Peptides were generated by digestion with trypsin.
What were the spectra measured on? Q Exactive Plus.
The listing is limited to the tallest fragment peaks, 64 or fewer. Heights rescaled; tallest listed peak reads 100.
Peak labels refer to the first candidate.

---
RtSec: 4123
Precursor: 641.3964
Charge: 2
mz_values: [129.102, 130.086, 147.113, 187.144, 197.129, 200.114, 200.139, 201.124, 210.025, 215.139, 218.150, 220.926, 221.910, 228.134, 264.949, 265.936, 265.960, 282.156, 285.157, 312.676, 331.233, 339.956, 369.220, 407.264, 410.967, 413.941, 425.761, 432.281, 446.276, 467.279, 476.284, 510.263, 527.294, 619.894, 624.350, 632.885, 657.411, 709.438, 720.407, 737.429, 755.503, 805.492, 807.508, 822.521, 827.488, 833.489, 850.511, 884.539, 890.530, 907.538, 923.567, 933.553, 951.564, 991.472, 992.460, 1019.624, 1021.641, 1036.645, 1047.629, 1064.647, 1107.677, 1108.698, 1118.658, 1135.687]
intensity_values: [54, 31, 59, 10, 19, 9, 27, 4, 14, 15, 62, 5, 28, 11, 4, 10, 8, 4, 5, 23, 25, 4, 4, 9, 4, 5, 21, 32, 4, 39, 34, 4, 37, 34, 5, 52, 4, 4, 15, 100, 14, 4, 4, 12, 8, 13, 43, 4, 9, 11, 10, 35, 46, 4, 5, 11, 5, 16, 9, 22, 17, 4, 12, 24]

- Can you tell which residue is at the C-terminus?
  Residue: lysine (K).

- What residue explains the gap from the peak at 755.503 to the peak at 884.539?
  The gap equals 129.036 and corresponds to glutamate (E), which has a residue mass of 129.043.

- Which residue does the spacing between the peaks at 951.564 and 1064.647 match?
  Measured gap 113.083 versus residue mass 113.084: a match to leucine or isoleucine (L/I).

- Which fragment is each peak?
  [(147.113, "y1 +K"), (218.150, "y2 +A"), (331.233, "y3 +L"), (432.281, "y4 +T"), (755.503, "y7 +PLI"), (884.539, "y8 +E"), (200.114, "b1 +(carb)-R"), (527.294, "b4 +VVE"), (624.350, "b5 +P"), (312.676, "b5^2"), (737.429, "b6 +L"), (369.220, "b6^2"), (850.511, "b7 +I"), (425.761, "b7^2"), (951.564, "b8 +T"), (476.284, "b8^2"), (1064.647, "b9 +L"), (1135.687, "b10 +A"), (129.102, "y1-18"), (130.086, "y1-17"), (200.139, "y2-18"), (201.124, "y2-17"), (282.156, "b2-17"), (510.263, "b4-17"), (720.407, "b6-17"), (833.489, "b7-17"), (933.553, "b8-18"), (467.279, "b8-18^2"), (1118.658, "b10-17"), (709.438, "a6"), (822.521, "a7"), (923.567, "a8"), (1036.645, "a9"), (632.885, "p-17^2"), (187.144, "int(IT-28)"), (197.129, "int(IT-18)"), (215.139, "int(IT)")]

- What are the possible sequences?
  (carb)-RVVEPLITLAK, 85% / anything else, 15%

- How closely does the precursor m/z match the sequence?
  Against the calculated m/z of 641.3981, the error is -2.6 ppm.